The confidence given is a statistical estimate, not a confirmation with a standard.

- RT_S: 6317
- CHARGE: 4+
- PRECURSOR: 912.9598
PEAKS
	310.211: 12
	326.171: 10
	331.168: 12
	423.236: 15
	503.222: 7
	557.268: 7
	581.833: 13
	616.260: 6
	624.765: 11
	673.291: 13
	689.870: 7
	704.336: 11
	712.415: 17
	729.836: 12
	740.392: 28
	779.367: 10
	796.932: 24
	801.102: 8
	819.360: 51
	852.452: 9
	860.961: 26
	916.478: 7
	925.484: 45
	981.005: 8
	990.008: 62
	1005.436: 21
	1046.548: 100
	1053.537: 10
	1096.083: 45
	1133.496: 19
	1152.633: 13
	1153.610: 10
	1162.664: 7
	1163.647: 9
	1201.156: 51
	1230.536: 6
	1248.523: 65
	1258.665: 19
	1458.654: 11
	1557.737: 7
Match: SSRPEFDWQDPLVLEEQLTTDEILIRDTFR
Match confidence: near certain
Mods: none
Chemical formula: C162H250N42O54
Calculated mass: 3647.8108 Da
Precursor mass error: -0.2 ppm
Intensity explained: 94%
Cleavages seen: 18 of 29
Protein: Glutaryl-CoA dehydrogenase, mitochondrial (GCDH, Q92947)
Position in protein: 43-72
Species: Homo sapiens
Neutral mass: 3647.810 Da
Order not shown by the fragments: S1-R3, P4-E5, T20-D21, E22-D27, T28-R30
Marked peaks: 310.21 (int. PLV), 326.17 (int. DPL), 331.17 (b3), 423.24 (y3), 503.22 (b8²⁺), 557.27 (b5), 581.83 (y9²⁺), 616.26 (b10-NH3²⁺), 624.77 (b10²⁺), 673.29 (b11²⁺), 689.87 (y11²⁺), 704.34 (b6), 729.84 (b12²⁺), 740.39 (y12²⁺), 779.37 (b13²⁺), 796.93 (y13²⁺), 801.10 (y20³⁺), 819.36 (b7), 852.45 (y14-NH3²⁺), 860.96 (y14²⁺), 916.48 (y15-H2O²⁺), 925.48 (y15²⁺), 981.01 (y16-H2O²⁺), 990.01 (y16²⁺), 1005.44 (b8), 1046.55 (y17²⁺), 1096.08 (y18²⁺), 1133.50 (b9), 1152.63 (y19²⁺), 1162.66 (y9), 1201.16 (y20²⁺), 1248.52 (b10), 1258.67 (y21²⁺), 1458.65 (b12), 1557.74 (b13)

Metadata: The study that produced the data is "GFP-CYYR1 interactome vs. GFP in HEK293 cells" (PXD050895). This sample is of Homo sapiens origin. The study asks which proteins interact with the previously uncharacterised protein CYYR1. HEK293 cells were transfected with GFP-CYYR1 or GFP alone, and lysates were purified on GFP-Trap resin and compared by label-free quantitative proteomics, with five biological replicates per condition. The peptides result from digestion with trypsin. Measured on Q Exactive HF-X (HCD).